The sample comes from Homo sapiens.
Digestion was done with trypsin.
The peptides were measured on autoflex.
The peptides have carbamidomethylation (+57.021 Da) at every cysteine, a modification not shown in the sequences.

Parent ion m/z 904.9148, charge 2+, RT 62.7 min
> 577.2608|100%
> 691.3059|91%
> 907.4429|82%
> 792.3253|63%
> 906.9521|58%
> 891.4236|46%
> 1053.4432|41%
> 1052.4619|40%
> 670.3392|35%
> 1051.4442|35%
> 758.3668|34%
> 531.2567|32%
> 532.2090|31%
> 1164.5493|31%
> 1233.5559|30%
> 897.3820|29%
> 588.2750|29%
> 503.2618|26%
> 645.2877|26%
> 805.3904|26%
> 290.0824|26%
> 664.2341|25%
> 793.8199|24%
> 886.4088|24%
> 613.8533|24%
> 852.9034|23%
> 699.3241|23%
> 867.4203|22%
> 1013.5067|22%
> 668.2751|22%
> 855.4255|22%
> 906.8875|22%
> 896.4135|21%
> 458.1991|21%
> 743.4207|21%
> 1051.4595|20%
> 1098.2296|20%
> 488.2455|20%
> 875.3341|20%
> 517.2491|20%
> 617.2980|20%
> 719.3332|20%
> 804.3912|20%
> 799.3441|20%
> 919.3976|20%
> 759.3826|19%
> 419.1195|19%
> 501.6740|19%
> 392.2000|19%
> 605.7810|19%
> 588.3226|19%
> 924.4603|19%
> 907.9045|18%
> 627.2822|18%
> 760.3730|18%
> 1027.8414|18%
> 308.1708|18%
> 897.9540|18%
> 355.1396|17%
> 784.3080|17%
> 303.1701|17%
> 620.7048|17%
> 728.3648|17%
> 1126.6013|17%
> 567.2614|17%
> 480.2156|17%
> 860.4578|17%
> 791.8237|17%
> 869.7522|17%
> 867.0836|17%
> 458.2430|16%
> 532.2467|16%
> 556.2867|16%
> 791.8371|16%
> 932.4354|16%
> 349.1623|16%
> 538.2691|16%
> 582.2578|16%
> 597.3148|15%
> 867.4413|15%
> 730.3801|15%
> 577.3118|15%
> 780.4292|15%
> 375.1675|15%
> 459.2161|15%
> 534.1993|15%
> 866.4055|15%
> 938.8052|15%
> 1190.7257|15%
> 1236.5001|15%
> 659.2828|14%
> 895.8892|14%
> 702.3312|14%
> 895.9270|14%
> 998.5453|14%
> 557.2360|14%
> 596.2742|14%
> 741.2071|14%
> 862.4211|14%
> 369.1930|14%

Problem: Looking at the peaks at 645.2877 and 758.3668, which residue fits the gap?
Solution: Peak-to-peak difference 113.0791; matches leucine or isoleucine (L/I), residue mass 113.0841.

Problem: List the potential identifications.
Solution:
* LLCEELCSLNPMSDK (very high, 99%)

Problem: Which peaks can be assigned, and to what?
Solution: 480.2156 y4; 577.2608 y5; 691.3059 y6; 804.3912 y7; 891.4236 y8; 1051.4595 y9; 1164.5493 y10; 791.8371 y13++; 645.2877 b5; 758.3668 b6; 369.1930 b3-H2O; 627.2822 b5-H2O; 617.2980 a5; 730.3801 a6; 895.9270 p-H2O++; 896.4135 p-NH3++; 419.1195 int CEE; 532.2090 int LCEE

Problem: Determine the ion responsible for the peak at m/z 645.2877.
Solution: Peak at m/z 645.2877, assigned b5: the first 5 residues (LLCEE), charge 1+.

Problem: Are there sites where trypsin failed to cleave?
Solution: No site was missed.

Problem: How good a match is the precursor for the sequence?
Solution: From the calculated m/z, 904.9150, an error of -0.2 ppm follows.

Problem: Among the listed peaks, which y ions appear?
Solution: y4, y5, y6, y7, y8, y9, y10 and y13.